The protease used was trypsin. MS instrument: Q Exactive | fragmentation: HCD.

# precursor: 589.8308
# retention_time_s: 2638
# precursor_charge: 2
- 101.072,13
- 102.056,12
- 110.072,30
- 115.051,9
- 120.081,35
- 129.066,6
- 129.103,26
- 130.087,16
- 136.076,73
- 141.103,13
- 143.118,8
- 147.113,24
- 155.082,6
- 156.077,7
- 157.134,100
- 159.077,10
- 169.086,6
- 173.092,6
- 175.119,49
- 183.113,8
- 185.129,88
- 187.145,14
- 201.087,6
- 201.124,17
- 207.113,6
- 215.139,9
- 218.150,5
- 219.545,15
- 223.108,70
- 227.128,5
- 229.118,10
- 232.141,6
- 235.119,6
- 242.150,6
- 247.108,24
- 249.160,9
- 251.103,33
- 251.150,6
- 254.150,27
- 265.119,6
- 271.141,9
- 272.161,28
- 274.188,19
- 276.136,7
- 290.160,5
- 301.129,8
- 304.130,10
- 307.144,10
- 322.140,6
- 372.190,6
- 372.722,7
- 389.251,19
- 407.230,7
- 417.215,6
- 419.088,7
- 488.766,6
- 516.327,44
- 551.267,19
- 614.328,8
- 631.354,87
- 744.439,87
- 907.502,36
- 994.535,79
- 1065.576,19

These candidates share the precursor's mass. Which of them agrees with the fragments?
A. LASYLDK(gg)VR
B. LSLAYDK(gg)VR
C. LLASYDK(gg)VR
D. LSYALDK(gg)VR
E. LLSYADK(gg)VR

Candidate A: LASYLDK(gg)VR. Number of matched b and y ions: 11 for A, 6 for B, 5 for C, 8 for D and 5 for E.

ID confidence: very high
Assigned peaks:
mz,ion
136.08,immonium Y
157.13,a2
159.08,int(AS)
175.12,y1
185.13,b2
201.12,int(LD-CO)
223.11,int(SY-CO)
229.12,int(LD)
251.10,int(SY)
254.15,b3-H2O
272.16,b3
274.19,y2
304.13,int(ASY-H2O)
322.14,int(ASY)
372.72,y5^2
417.22,b4-H2O
488.77,y7-H2O^2
516.33,y3
614.33,y4-NH3
631.35,y4
744.44,y5
907.50,y6
994.54,y7
1065.58,y8